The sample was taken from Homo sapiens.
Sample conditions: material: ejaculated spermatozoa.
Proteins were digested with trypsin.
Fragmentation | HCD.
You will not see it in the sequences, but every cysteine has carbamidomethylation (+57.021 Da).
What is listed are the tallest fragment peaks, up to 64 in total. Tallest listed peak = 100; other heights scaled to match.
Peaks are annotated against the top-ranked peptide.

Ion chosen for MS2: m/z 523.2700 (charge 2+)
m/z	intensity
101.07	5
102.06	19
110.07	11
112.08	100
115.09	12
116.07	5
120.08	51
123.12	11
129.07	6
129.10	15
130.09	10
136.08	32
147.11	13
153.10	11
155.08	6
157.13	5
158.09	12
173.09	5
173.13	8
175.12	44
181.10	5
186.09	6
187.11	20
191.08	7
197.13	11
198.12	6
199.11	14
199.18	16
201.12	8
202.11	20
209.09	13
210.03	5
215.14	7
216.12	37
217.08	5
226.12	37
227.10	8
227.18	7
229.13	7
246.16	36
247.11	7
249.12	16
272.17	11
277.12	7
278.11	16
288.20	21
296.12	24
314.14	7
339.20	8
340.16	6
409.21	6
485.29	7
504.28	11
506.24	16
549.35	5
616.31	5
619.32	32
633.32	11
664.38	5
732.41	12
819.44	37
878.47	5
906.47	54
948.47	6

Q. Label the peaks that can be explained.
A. 175.12 y1 +R, 246.16 y2 +A, 506.24 y4 +ME, 619.32 y5 +L, 732.41 y6 +I, 819.44 y7 +S, 906.47 y8 +S, 227.10 b2 +[+42.0106]-PS, 314.14 b3 +S, 158.09 y1-NH3, 229.13 y2-NH3, 209.09 b2-H2O, 296.12 b3-H2O, 409.21 b4-H2O, 112.08 a1, 199.11 a2, 173.13 int SI-CO, 199.18 int IL-CO, 201.12 int SI, 227.18 int IL, 102.06 imm. E

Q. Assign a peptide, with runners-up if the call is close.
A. [+42.0106]-PSSILMEAR
Probability: 0.99
Alternative assignments: none found